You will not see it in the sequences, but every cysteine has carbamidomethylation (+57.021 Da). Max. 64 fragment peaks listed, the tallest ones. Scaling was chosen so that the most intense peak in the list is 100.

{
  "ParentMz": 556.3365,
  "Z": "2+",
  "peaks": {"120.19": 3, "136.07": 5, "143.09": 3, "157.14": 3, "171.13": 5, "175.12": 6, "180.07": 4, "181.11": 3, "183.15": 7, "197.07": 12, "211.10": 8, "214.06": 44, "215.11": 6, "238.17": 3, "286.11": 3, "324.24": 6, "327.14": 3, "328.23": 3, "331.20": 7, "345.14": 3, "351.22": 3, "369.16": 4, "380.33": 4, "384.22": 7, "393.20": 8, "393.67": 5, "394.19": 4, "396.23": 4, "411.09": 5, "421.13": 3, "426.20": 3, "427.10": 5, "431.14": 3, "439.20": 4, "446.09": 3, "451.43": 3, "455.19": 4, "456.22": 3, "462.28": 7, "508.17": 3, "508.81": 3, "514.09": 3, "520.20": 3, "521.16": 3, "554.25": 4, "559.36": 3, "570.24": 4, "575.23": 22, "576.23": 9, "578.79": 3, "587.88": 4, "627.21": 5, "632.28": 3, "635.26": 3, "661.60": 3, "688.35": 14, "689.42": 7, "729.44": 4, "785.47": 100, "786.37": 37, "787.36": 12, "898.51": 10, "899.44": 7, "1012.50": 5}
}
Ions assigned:
y1 175.12
y3 331.20
y4 462.28
y5 575.23
y6 688.35
y7 785.47
y7^2+ 393.20
y8 898.51
y9 1012.50
b2 214.06
b3 327.14
b2-NH3 197.07
b5-NH3 520.20
b6-H2O 632.28
a4 396.23
y5 isotope 576.23
y6 isotope 689.42
y7 isotope 786.37
y8 isotope 899.44
Interpretation: VNLPLLMVGR (prob. 99%)
Molecular formula: C50H90N14O12S | Monoisotopic mass: 1110.6583 Da | Matched intensity: 63% | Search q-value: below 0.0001 | Protein's organism: Trichodesmium erythraeum | Stretches of unproven order: V8-G9

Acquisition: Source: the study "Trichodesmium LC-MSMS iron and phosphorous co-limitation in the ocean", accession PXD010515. Sample organism: Trichodesmium erythraeum IMS101. Recorded for this sample: strain: IMS101. Enzymatic digestion was performed using trypsin. Source instrument: Orbitrap Fusion. Fragment m/z values are accurate only to about 0.5.